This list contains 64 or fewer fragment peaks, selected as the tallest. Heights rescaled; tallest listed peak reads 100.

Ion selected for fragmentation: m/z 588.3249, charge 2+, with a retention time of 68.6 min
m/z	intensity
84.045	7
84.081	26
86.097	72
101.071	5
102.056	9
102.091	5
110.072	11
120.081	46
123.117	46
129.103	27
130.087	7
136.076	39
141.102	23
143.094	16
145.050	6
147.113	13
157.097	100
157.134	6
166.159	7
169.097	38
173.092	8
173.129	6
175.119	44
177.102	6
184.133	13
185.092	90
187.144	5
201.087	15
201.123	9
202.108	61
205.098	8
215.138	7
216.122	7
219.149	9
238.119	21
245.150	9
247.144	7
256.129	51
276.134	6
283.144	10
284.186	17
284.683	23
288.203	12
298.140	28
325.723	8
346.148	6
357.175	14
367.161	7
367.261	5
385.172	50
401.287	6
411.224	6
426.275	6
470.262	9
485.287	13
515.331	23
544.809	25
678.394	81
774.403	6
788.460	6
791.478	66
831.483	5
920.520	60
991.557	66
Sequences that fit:
  SPAEIYNLLR - 99%
Modified residues: none
Calculated mass: 1174.6346 Da
Mass error: +0.5 ppm
From protein: Proteasome subunit beta (Psb4, D8LRR1)
Order not shown by the fragments: none
Peak labels:
ion	m/z
a2	157.10
b2	185.09
y5	678.39
imm(L/I)	86.10
y8	991.56
y6	791.48
y7	920.52
b3	256.13
b4	385.17
y1	175.12
imm(Y)	136.08
internal PA	169.10
internal PAE	298.14
y9^2	544.81
y4	515.33
internal PA-CO	141.10
b3-H2O	238.12
internal AE	201.09
a4	357.18
y2	288.20
imm(E)	102.06
internal AE-CO	173.09
b4-H2O	367.16
imm(E-H2O)	84.05
y3	401.29
internal PAEI	411.22

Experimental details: The biological source of the sample is Ectocarpus siliculosus. Recorded for this sample: strain: Ec32; material: histones from isolated nuclei; extract: acid-extracted histones, SDS-PAGE gel band, protease digest. The protease used was trypsin. MS instrument: Q Exactive HF-X | fragmentation: HCD.